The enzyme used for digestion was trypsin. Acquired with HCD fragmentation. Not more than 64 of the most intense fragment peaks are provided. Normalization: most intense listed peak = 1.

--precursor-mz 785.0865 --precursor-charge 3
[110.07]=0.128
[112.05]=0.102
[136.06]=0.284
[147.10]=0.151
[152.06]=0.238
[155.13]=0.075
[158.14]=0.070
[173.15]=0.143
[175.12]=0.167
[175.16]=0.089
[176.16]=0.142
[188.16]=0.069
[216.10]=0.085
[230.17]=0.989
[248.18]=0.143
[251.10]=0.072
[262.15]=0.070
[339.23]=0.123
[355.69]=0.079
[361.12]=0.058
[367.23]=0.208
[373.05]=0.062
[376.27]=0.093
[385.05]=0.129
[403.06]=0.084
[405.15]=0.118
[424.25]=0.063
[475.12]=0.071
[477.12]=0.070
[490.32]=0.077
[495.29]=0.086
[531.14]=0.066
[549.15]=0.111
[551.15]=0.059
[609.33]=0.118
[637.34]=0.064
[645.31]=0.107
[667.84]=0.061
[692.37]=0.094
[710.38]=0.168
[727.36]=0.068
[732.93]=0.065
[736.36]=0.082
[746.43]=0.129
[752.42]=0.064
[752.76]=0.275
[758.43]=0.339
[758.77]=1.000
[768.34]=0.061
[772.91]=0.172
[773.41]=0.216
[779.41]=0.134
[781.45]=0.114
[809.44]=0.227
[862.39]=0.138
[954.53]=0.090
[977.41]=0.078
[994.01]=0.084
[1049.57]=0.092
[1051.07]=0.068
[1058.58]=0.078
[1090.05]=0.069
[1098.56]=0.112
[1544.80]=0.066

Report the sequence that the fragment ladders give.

The precursor's neutral mass is 2352.238 Da, given m/z 785.0865 and charge 3+.

For the y series, read from the C-terminus and start from water plus a proton (19.018):
y1 376.27: +357.25 = K(+229.16)
y2 490.32: +114.05 = N
y ion 862.39: +372.07 = a gap (residues unknown)
y ion 977.41: +115.02 = D
y ion 1544.80: +567.39 = a gap (residues unknown)
How far from the last y ion to MH+? 808.44 = a gap (residues unknown)

b ions, from the N-terminus, starting at a proton (1.007):
b1 367.23: +366.22 = H with the terminal +229.16
b2 424.25: +57.02 = G
b3 495.29: +71.04 = A
b4 609.33: +114.04 = N
b5 710.38: +101.05 = T
b6 809.44: +99.06 = V

What the steps support is [TMT6plex]-HGANTV<567.39>D<372.07>NK[TMT6plex]; they leave the rest open.

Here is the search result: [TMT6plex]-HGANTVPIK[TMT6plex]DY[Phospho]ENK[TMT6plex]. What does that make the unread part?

- PIK[TMT6plex]: calculated 567.395, observed 567.39
- Y[Phospho]E: calculated 372.072, observed 372.07
Its calculated mass is 2352.245 Da, and the precursor gives 2352.238.

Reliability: 99%
Ions assigned: 376.27 -> y1; 490.32 -> y2; 862.39 -> y4; 977.41 -> y5; 667.84 -> y6++; 1544.80 -> y8; 772.91 -> y8++; 994.01 -> y13++; 367.23 -> b1; 424.25 -> b2; 495.29 -> b3; 609.33 -> b4; 710.38 -> b5; 355.69 -> b5++; 809.44 -> b6; 746.43 -> b10++; 692.37 -> b5-H2O; 339.23 -> a1; 781.45 -> a6; 752.42 -> precursor-H3PO4+++; 779.41 -> precursor-NH3+++; 110.07 -> immonium H; 230.17 -> whole tag; 773.41 -> y8++ iso1